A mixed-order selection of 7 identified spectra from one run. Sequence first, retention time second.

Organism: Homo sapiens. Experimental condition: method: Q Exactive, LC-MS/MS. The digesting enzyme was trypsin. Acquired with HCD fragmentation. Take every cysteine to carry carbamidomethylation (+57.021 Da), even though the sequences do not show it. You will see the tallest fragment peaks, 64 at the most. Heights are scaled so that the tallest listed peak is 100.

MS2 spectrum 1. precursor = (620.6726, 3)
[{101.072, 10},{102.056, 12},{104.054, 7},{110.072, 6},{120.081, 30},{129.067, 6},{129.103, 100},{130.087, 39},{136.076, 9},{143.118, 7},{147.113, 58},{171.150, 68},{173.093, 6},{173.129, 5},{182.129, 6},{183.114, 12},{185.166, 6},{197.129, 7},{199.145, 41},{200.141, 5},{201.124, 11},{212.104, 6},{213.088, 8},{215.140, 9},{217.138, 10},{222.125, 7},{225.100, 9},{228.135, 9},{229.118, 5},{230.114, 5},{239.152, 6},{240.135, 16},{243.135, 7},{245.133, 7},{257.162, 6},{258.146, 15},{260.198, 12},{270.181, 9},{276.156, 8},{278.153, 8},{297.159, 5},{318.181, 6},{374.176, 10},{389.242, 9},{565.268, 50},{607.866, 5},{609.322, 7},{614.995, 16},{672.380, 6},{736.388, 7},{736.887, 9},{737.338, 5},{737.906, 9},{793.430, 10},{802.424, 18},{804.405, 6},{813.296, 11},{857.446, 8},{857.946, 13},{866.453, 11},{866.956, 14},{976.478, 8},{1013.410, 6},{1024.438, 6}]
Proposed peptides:
1. KQEMETQVRVLELEK (confidence 99%)
Explained peaks:
immonium Q 101.072
immonium E 102.056
immonium M 104.054
y1-H2O 129.103
y1-NH3 130.087
y1 147.113
b2-H2O 239.152
b2-NH3 240.135
b2 257.162
y2-H2O 258.146
y2 276.156
b6(2+) 374.176
y3 389.242
y10(2+) 607.866
parent-NH3(3+) 614.995
y11(2+) 672.380
b12(2+) 736.388
b12(2+) iso1 736.887
y12(2+) 737.906
y13-H2O(2+) 793.430
y13(2+) 802.424
b14(2+) 857.446
y14-NH3(2+) 857.946
y14(2+) 866.453
y14(2+) iso1 866.956
Elution time: 75.2 minutes

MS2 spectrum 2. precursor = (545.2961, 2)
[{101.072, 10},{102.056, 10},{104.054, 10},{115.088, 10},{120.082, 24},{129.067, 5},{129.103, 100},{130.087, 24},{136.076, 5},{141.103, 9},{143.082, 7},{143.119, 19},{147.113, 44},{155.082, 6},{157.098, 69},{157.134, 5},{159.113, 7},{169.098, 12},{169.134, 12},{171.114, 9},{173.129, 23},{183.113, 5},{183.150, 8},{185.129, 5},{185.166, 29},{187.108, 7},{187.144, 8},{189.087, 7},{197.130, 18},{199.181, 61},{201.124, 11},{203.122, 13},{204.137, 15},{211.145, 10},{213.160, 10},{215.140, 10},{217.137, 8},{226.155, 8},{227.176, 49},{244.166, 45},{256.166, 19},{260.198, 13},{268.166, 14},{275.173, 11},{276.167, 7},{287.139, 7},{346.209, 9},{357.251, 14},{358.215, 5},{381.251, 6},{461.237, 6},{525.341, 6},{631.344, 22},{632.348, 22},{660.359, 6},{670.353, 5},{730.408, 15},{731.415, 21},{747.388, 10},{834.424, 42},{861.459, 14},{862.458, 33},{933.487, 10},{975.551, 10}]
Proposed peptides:
1. (+43.01)-LVSSTSDLPK (confidence 99%)
Explained peaks:
a1 129.103
y1-NH3 130.087
y1 147.113
b1 157.098
y2-H2O 226.155
y2 244.166
b2 256.166
y3 357.251
y6 660.359
y7 747.388
y8 834.424
y9 933.487
Elution time: 111.4 minutes

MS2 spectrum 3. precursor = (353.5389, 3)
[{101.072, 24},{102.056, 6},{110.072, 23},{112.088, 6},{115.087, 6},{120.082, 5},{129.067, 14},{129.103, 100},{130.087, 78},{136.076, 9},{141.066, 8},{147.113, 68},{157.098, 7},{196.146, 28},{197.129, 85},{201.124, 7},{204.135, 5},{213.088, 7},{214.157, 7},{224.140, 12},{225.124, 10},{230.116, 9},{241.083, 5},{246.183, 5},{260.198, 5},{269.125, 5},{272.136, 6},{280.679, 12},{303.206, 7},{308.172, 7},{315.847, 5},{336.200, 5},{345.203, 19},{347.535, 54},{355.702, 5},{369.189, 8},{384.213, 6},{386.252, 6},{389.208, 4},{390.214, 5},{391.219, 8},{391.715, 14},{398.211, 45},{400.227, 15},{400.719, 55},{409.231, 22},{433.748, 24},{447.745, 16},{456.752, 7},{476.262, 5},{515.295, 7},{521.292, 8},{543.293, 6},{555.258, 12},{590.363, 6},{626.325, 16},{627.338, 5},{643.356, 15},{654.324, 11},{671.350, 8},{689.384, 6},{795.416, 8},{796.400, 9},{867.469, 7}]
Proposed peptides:
1. QLQERTGVK (confidence 99%)
Explained peaks:
a1 101.072
immonium E 102.056
immonium R-NH3 112.088
y1-H2O 129.103
y1-NH3 130.087
y1 147.113
internal GV 157.098
a2 214.157
b2-H2O 224.140
b2-NH3 225.124
y2 246.183
y5(2+) 280.679
y3 303.206
y6-H2O(2+) 336.200
y6(2+) 345.203
parent-H2O(3+) 347.535
b7-H2O(2+) 398.211
y7-H2O(2+) 400.227
y7-NH3(2+) 400.719
y7(2+) 409.231
b8-H2O(2+) 447.745
b8(2+) 456.752
b7-H2O 795.416
b7-NH3 796.400
Elution time: 13.3 minutes

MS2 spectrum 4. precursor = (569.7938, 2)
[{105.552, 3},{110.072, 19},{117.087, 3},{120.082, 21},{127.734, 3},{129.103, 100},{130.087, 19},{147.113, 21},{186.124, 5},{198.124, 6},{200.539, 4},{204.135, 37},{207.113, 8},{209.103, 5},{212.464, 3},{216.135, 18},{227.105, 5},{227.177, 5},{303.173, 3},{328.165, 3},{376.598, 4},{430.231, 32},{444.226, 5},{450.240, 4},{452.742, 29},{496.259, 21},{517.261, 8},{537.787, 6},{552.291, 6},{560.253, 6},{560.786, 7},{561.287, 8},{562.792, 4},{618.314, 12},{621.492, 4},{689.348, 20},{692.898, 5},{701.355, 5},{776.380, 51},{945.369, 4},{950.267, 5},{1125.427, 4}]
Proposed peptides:
1. FSKSATSPEGK (confidence 99%)
Explained peaks:
immonium F 120.082
y1-H2O 129.103
y1-NH3 130.087
y1 147.113
y2-H2O 186.124
internal SK-H2O 198.124
y2 204.135
a2 207.113
internal SK 216.135
internal PE 227.105
y4 430.231
y9-NH3(2+) 444.226
b4 450.240
y9(2+) 452.742
y10(2+) 496.259
y5 517.261
parent-H2O(2+) 560.786
parent-H2O(2+) iso1 561.287
y6 618.314
y7 689.348
y8 776.380
Elution time: 13.3 minutes

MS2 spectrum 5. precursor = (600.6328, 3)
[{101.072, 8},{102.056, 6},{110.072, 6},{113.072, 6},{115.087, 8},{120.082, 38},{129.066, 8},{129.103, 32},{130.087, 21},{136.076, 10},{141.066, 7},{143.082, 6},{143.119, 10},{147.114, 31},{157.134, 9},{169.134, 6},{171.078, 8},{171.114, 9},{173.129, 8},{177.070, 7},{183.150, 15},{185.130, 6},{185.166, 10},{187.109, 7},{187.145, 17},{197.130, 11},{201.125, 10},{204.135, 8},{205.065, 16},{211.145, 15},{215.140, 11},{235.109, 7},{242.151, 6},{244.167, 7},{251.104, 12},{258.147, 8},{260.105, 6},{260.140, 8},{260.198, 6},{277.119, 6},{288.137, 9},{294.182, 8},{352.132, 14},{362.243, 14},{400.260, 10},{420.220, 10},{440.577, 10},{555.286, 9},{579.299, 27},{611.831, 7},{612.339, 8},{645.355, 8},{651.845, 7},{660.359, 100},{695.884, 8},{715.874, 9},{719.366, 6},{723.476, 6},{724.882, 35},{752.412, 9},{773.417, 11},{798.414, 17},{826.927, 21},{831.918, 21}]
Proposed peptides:
1. M(+15.99)GFEPLAYRGLETGSR (confidence 99%)
Explained peaks:
immonium E 102.056
immonium F 120.082
immonium Y 136.076
b2-CH4SO 141.066
a2 177.070
b2 205.065
b3-CH4SO 288.137
b3 352.132
y4 420.220
y10(2+) 555.286
parent-CH4SO(3+) 579.299
y11(2+) 611.831
y12-NH3(2+) 651.845
y12(2+) 660.359
y13-H2O(2+) 715.874
y7 719.366
y13(2+) 724.882
y14(2+) 798.414
y15(2+) 826.927
Elution time: 111.5 minutes

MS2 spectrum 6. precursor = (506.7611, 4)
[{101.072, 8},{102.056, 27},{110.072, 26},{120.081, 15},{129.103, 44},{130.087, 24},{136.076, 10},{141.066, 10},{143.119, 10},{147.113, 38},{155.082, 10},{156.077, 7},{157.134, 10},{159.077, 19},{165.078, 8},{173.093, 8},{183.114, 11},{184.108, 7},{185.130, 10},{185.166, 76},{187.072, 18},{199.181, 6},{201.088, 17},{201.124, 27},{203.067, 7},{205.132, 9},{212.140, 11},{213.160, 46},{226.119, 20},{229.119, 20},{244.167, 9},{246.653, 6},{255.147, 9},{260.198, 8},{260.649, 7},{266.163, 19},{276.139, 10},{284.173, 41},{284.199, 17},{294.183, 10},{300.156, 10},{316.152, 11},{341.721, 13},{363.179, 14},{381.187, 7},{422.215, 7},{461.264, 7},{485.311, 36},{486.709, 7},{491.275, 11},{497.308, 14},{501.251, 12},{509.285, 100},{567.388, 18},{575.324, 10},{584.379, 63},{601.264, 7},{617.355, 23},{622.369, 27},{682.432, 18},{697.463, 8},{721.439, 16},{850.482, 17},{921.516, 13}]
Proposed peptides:
1. M(+15.99)KPGATGESDLAEVLPQHK (confidence 99%)
Explained peaks:
immonium Q 101.072
immonium E 102.056
immonium H 110.072
y1-H2O 129.103
y1-NH3 130.087
y1 147.113
b2-CH4SO 212.140
internal PGA 226.119
y4(2+) 255.147
y2-H2O 266.163
b2 276.139
y2 284.173
internal DLA 300.156
internal SDL 316.152
internal PQH 363.179
y8(2+) 461.264
b10-H2O(2+) 486.709
y4-H2O 491.275
b5 501.251
y4 509.285
y10(2+) 575.324
y5 622.369
y6 721.439
y7 850.482
y8 921.516
Elution time: 69.3 minutes

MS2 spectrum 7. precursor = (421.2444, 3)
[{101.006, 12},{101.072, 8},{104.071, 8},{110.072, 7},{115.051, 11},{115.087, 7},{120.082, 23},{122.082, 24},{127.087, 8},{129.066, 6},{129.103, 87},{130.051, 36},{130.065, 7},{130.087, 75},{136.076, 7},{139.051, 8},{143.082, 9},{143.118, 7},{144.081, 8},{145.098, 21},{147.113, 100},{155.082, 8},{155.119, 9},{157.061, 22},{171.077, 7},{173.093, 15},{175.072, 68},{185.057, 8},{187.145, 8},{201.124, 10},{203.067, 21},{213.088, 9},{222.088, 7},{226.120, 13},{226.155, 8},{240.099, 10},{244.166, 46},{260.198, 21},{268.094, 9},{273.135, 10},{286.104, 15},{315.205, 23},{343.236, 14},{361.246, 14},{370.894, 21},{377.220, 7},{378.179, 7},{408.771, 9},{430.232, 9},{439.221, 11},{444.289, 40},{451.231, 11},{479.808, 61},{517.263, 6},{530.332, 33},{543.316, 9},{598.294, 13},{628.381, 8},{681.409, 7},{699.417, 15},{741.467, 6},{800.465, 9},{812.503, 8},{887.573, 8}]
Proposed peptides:
1. DSTAASRLVTLK (confidence 99%)
Explained peaks:
internal AA-CO 115.087
y1-H2O 129.103
y1-NH3 130.087
internal AA 143.082
internal TA-CO 145.098
y1 147.113
internal TA-H2O 155.082
internal TA 173.093
a2 175.072
b2-H2O 185.057
internal VT 201.124
b2 203.067
y2 260.198
b3-H2O 286.104
y3-H2O 343.236
y3 361.246
y7(2+) 408.771
y8(2+) 444.289
y9(2+) 479.808
y10(2+) 530.332
y8 887.573
Elution time: 62.4 minutes